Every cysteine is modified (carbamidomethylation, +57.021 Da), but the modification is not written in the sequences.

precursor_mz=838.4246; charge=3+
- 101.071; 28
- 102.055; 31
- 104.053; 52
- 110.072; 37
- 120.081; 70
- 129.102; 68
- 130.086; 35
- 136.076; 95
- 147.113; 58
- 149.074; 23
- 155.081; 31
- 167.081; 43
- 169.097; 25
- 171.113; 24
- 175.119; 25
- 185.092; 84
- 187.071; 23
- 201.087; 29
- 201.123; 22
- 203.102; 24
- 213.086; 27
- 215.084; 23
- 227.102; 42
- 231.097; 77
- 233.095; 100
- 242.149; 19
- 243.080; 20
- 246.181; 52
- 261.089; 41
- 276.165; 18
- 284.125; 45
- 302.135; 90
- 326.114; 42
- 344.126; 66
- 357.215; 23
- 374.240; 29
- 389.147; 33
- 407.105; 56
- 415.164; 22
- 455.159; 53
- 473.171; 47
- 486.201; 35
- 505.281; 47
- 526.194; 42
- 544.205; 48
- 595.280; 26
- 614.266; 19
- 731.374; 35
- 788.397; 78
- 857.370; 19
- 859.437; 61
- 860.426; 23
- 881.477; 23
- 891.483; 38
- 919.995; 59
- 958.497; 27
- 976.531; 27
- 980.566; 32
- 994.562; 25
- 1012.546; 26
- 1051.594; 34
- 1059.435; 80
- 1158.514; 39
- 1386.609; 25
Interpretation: EMTEALGPGTIRDLAVAGPEMQVK, 99%
Mods: none
Matched intensity: 50%
Bonds covered: 12 of 23
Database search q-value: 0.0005
From protein: Major vault protein (Mvp, Q9EQK5)
Residues: 797-820
Precursor neutral mass: 2512.252 Da
Fragment annotation:
- 101.071; 28 imm(Q)
- 102.055; 31 a1
- 104.053; 52 imm(M)
- 110.072; 37 n/a
- 120.081; 70 n/a
- 129.102; 68 y1-H2O
- 130.086; 35 y1-NH3
- 136.076; 95 n/a
- 147.113; 58 y1
- 149.074; 23 n/a
- 155.081; 31 n/a
- 167.081; 43 n/a
- 169.097; 25 n/a
- 171.113; 24 n/a
- 175.119; 25 n/a
- 185.092; 84 n/a
- 187.071; 23 n/a
- 201.087; 29 n/a
- 201.123; 22 n/a
- 203.102; 24 n/a
- 213.086; 27 n/a
- 215.084; 23 n/a
- 227.102; 42 n/a
- 231.097; 77 n/a
- 233.095; 100 a2
- 242.149; 19 int ALG
- 243.080; 20 b2-H2O
- 246.181; 52 y2
- 261.089; 41 b2
- 276.165; 18 n/a
- 284.125; 45 int GPE
- 302.135; 90 int TEA
- 326.114; 42 n/a
- 344.126; 66 b3-H2O
- 357.215; 23 y3-NH3
- 374.240; 29 y3
- 389.147; 33 int EMQ
- 407.105; 56 n/a
- 415.164; 22 int GPEM
- 455.159; 53 n/a
- 473.171; 47 b4-H2O
- 486.201; 35 int PEMQ
- 505.281; 47 y4
- 526.194; 42 n/a
- 544.205; 48 b5-H2O
- 595.280; 26 n/a
- 614.266; 19 n/a
- 731.374; 35 y6
- 788.397; 78 y7
- 857.370; 19 n/a
- 859.437; 61 y8
- 860.426; 23 n/a
- 881.477; 23 n/a
- 891.483; 38 y17++
- 919.995; 59 y18++
- 958.497; 27 y9
- 976.531; 27 y19++
- 980.566; 32 n/a
- 994.562; 25 n/a
- 1012.546; 26 n/a
- 1051.594; 34 n/a
- 1059.435; 80 n/a
- 1158.514; 39 n/a
- 1386.609; 25 n/a

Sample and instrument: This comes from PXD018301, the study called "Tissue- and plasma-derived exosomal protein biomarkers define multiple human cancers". The study covers Homo sapiens and Mus musculus. The study profiles the proteome of exosomes and exomeres from cancer cell lines, tissue explants, plasma and other bodily fluids to find pan-exosome markers and cancer-specific exosomal protein biomarkers. enzyme=trypsin. Note that fragmentation was by HCD.